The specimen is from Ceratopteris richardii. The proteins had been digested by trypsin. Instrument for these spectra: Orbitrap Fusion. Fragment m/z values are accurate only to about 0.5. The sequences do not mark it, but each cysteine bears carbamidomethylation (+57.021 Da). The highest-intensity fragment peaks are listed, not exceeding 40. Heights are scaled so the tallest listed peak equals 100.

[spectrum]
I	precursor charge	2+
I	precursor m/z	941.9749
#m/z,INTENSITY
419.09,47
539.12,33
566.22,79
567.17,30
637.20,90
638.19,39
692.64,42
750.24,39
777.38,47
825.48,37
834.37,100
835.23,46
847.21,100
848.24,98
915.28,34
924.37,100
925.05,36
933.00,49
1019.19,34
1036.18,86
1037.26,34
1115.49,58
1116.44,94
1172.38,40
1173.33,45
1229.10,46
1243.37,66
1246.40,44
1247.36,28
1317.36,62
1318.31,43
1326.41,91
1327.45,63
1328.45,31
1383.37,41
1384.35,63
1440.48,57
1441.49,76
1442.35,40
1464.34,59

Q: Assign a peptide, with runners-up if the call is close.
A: SQGGLGGPGGPGNPLAFGQSK - confident

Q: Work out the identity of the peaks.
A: 419.09: y_4, 539.12: b_7-H2O, 566.22: y_5, 567.17: y_5+i, 637.20: y_6, 638.19: y_6+i, 750.24: y_7, 777.38: y_17(2+), 834.37: y_19(2+), 847.21: y_8, 933.00: p-H2O(2+), 1036.18: b_13, 1037.26: b_13+i, 1115.49: y_11, 1172.38: y_12, 1246.40: b_15, 1247.36: b_15+i, 1317.36: b_16, 1318.31: b_16+i, 1326.41: y_14, 1327.45: y_14+i, 1383.37: y_15, 1440.48: y_16, 1464.34: b_17